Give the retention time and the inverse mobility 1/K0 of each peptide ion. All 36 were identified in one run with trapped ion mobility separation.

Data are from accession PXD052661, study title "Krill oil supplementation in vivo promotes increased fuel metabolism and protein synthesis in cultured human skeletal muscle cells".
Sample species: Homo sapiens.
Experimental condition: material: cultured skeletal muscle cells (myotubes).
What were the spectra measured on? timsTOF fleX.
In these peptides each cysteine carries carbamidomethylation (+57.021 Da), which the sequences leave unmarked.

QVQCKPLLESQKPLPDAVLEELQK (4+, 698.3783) RT 36.8 min; 1/K0 = 0.892
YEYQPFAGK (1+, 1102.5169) RT 18.9 min; 1/K0 = 1.273
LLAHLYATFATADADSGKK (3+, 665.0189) RT 26.8 min; 1/K0 = 0.895
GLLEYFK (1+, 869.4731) RT 32.8 min; 1/K0 = 1.244
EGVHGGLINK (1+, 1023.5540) RT 9.2 min; 1/K0 = 1.272
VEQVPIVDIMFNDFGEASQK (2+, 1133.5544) RT 57.0 min; 1/K0 = 1.140
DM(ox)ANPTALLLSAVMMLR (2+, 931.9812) RT 65.4 min; 1/K0 = 1.050
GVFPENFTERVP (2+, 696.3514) RT 34.5 min; 1/K0 = 0.895
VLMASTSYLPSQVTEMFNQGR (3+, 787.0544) RT 50.0 min; 1/K0 = 0.911
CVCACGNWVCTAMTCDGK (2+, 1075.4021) RT 28.1 min; 1/K0 = 1.053
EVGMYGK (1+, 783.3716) RT 9.6 min; 1/K0 = 1.154
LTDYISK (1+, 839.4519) RT 13.4 min; 1/K0 = 1.213
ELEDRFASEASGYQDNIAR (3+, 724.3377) RT 24.5 min; 1/K0 = 0.859
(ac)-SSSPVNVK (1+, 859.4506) RT 13.9 min; 1/K0 = 1.236
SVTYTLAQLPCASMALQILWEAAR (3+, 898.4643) RT 64.2 min; 1/K0 = 0.925
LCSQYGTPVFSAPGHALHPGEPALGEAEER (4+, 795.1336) RT 29.1 min; 1/K0 = 0.921
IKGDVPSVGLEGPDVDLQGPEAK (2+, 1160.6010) RT 30.8 min; 1/K0 = 1.113
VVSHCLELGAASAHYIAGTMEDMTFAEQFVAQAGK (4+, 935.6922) RT 54.6 min; 1/K0 = 1.037
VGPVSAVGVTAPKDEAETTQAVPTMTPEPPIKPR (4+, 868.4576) RT 30.9 min; 1/K0 = 1.021
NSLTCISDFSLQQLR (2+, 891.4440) RT 41.1 min; 1/K0 = 0.997
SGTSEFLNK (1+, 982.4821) RT 13.0 min; 1/K0 = 1.270
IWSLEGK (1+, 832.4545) RT 38.6 min; 1/K0 = 1.211
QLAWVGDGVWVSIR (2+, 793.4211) RT 46.5 min; 1/K0 = 0.947
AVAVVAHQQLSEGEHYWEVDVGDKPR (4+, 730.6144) RT 26.6 min; 1/K0 = 0.890
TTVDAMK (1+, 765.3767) RT 8.3 min; 1/K0 = 1.156
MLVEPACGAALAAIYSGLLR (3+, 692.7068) RT 57.1 min; 1/K0 = 0.926
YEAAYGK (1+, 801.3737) RT 7.7 min; 1/K0 = 1.190
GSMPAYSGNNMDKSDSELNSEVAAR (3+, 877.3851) RT 21.0 min; 1/K0 = 0.897
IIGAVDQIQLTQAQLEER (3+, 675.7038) RT 36.0 min; 1/K0 = 0.866
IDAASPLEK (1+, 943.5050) RT 15.4 min; 1/K0 = 1.272
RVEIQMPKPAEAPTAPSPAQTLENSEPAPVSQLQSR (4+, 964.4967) RT 33.6 min; 1/K0 = 0.855
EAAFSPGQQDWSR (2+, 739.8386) RT 21.2 min; 1/K0 = 0.904
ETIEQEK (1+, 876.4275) RT 2.6 min; 1/K0 = 1.224
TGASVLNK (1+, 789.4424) RT 8.6 min; 1/K0 = 1.174
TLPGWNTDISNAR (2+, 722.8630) RT 27.1 min; 1/K0 = 0.918
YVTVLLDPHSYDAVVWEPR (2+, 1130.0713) RT 46.2 min; 1/K0 = 1.163